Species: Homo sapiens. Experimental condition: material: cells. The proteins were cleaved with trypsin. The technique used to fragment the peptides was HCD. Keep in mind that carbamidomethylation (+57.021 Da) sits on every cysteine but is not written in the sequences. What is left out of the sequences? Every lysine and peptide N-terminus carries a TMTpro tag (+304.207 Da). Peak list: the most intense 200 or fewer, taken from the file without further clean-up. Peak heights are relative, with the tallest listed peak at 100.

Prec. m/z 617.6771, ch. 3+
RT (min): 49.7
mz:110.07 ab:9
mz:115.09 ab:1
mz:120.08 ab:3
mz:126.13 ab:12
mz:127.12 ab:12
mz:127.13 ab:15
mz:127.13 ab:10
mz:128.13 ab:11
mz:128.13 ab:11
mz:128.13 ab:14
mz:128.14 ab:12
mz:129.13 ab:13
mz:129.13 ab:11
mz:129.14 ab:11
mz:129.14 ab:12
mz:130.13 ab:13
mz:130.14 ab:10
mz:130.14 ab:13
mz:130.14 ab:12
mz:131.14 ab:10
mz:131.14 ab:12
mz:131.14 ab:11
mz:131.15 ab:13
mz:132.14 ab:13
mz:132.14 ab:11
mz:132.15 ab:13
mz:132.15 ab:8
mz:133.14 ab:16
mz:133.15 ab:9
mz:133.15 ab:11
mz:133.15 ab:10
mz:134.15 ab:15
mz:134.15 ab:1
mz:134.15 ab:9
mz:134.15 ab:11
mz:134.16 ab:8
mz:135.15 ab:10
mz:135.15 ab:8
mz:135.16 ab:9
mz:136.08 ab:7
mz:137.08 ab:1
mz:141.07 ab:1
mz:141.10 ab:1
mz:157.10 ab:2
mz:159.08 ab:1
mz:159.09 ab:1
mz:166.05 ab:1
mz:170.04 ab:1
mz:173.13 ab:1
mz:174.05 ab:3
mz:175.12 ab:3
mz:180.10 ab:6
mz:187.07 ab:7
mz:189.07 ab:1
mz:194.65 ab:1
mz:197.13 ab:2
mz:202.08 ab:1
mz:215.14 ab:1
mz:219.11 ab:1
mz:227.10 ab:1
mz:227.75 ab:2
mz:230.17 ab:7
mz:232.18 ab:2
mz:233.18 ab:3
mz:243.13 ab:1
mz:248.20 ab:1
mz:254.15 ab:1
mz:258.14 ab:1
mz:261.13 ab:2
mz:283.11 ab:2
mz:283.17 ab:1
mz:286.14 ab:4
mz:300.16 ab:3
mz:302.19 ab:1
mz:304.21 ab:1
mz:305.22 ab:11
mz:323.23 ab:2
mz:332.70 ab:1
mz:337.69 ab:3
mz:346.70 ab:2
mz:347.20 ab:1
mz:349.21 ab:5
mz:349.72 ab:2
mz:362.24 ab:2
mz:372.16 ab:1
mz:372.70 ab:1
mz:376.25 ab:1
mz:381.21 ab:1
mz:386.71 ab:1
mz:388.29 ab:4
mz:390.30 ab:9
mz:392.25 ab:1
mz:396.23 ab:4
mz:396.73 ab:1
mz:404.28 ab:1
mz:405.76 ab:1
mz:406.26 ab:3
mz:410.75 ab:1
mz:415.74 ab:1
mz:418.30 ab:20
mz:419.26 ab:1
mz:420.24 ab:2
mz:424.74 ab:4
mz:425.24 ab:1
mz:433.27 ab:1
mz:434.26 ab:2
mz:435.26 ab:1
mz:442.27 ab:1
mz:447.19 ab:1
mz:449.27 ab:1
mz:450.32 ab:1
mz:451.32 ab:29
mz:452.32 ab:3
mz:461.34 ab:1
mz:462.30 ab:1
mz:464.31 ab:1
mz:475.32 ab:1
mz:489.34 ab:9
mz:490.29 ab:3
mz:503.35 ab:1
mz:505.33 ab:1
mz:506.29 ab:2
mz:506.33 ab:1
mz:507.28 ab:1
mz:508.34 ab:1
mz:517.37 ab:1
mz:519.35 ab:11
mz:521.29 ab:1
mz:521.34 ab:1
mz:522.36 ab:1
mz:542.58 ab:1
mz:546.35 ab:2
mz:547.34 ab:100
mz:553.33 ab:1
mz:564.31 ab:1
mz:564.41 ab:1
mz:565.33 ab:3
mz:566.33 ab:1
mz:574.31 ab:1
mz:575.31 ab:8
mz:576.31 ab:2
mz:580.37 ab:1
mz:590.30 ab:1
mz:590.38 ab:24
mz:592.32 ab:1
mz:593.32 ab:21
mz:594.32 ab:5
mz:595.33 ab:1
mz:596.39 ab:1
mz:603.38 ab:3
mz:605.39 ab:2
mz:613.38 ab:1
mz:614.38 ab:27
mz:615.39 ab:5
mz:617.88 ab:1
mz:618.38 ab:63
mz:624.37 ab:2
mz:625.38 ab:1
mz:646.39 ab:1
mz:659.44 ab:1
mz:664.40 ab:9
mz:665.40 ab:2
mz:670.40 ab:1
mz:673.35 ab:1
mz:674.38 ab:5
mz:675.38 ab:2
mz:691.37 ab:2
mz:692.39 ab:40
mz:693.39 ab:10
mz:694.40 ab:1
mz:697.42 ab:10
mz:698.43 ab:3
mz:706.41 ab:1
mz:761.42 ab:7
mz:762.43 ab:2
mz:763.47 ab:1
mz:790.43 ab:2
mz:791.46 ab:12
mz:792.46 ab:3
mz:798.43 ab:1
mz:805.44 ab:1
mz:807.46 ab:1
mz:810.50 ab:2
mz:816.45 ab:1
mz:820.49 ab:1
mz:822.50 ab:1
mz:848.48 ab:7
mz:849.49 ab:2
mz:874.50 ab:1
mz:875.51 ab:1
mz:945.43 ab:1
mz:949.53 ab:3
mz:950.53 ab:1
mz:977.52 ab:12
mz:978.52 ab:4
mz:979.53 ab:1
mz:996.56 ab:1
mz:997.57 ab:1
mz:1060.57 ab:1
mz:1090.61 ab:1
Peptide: GSGSVVGELM[Oxidation]YK
Chance of being right: 0.99
PTMs: oxidation on M10
Theoretical neutral mass: 1850.0105 Da
Precursor mass error: -0.5 ppm
Protein's organism: Homo sapiens
Precursor neutral mass: 1850.009 Da
Residues the ladder does not order: none
Labelled peaks: 126.13 tag reporter, 127.12 tag reporter, 127.13 tag reporter, 127.13 tag reporter, 128.13 tag reporter, 128.13 tag reporter, 128.13 tag reporter, 128.14 tag reporter, 129.13 tag reporter, 129.13 tag reporter, 129.14 tag reporter, 129.14 tag reporter, 130.13 tag reporter, 130.14 tag reporter, 130.14 tag reporter, 130.14 tag reporter, 131.14 tag reporter, 131.14 tag reporter, 131.14 tag reporter, 131.15 tag reporter, 132.14 tag reporter, 132.14 tag reporter, 132.15 tag reporter, 132.15 tag reporter, 133.14 tag reporter, 133.15 tag reporter, 133.15 tag reporter, 133.15 tag reporter, 134.15 tag reporter, 134.15 tag reporter, 134.15 tag reporter, 134.15 tag reporter, 134.16 tag reporter, 135.15 tag reporter, 135.15 tag reporter, 135.16 tag reporter, 136.08 Y immonium, 137.08 Y immonium iso1, 286.14 internal VGE, 300.16 internal GEL, 305.22 intact tag, 349.21 y3-CH4SO^2, 349.72 y3-CH4SO^2 iso1, 362.24 b1, 372.70 y3-NH3^2, 381.21 y3^2, 447.19 internal GELM[Oxidation], 449.27 b2, 451.32 y1, 452.32 y1 iso1, 506.29 b3, 565.33 a4, 566.33 a4 iso1, 575.31 b4-H2O, 576.31 b4-H2O iso1, 593.32 b4, 594.32 b4 iso1, 595.33 b4 iso2, 614.38 y2, 615.39 y2 iso1, 664.40 a5, 665.40 a5 iso1, 674.38 b5-H2O, 675.38 b5-H2O iso1, 692.39 b5, 693.39 b5 iso1, 694.40 b5 iso2, 697.42 y3-CH4SO, 698.43 y3-CH4SO iso1, 761.42 y3, 762.43 y3 iso1, 763.47 a6, 791.46 b6, 792.46 b6 iso1, 810.50 y4-CH4SO, 848.48 b7, 849.49 b7 iso1, 874.50 y4, 875.51 y4 iso1, 949.53 a8, 950.53 a8 iso1, 977.52 b8, 978.52 b8 iso1, 979.53 b8 iso2, 996.56 y6-CH4SO, 997.57 y6-CH4SO iso1, 1060.57 y6, 1090.61 b9